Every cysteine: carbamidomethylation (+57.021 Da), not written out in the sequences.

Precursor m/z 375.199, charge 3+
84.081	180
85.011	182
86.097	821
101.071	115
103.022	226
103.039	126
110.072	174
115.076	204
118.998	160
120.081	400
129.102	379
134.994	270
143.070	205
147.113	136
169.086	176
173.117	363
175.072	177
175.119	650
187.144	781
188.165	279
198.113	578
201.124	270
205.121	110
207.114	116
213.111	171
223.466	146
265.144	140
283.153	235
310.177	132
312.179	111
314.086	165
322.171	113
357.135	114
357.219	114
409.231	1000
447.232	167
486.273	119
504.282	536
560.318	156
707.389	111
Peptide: TLDSFLHYK
Match confidence: 0.50
Next best: TLDSFIHYK (0.50)
Measured neutral mass: 1122.575 Da
Labelled peaks under the best match:
84.081	Imm-K-NH3
86.097	Imm-L/I
110.072	Imm-H
120.081	Imm-F
129.102	y1-H2O
147.113	y1
187.144	a2
310.177	y2
447.232	y3
560.318	y4
707.389	y5

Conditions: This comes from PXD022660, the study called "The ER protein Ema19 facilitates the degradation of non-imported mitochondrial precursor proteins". Species listed for the study: Chlamydomonas reinhardtii and Saccharomyces cerevisiae. The study asks how the ER membrane protein Ema19 affects the fate of mitochondrial precursor proteins that fail to be imported in yeast. Recorded for this sample: material: cell lysate; medium: full medium with 2% glucose; extract: GFP-Trap co-immunoprecipitation, on-bead tryptic digest. Digestion: trypsin. The instrument used was Q Exactive HF. Fragment m/z values are singly charged equivalents where a charge could be assigned, and as recorded otherwise.